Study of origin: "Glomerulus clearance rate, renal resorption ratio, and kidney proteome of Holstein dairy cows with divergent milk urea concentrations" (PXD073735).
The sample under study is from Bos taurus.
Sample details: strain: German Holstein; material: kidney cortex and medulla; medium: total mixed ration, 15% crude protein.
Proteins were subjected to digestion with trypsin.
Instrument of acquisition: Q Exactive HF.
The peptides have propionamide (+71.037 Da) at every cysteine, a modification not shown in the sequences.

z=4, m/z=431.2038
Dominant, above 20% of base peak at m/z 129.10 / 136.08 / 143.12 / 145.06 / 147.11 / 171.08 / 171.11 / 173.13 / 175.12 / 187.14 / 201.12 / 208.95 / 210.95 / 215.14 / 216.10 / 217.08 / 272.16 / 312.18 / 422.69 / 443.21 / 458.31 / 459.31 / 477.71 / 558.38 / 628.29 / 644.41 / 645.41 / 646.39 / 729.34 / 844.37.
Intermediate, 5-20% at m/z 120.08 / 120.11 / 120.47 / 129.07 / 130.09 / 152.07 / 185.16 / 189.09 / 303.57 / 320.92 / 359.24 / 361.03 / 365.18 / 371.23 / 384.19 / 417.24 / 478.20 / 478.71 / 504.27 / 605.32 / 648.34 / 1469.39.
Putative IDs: {"TVAVYSEQDTGQMHR": "99%"}
PTMs: none
Chemical formula: C71H112N22O26S
Mass error: +1.3 ppm
Intensity explained: 38%
Bonds covered: 9 of 14
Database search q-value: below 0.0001
Precursor neutral mass: 1720.786 Da
Stretches of unproven order: T1-V2, Y5-Q8, G11-Q12
Labelled peaks:
y(1): 175.12
y(2): 312.18
y(3): 443.21
y(5): 628.29
y(6): 729.34
y(6)^2: 365.18
y(7): 844.37
y(7)^2: 422.69
b(2): 201.12
b(3): 272.16
b(4): 371.23
y(8)-H2O^2: 477.71
y(8)-NH3^2: 478.20
a(2): 173.13
immonium Y: 136.08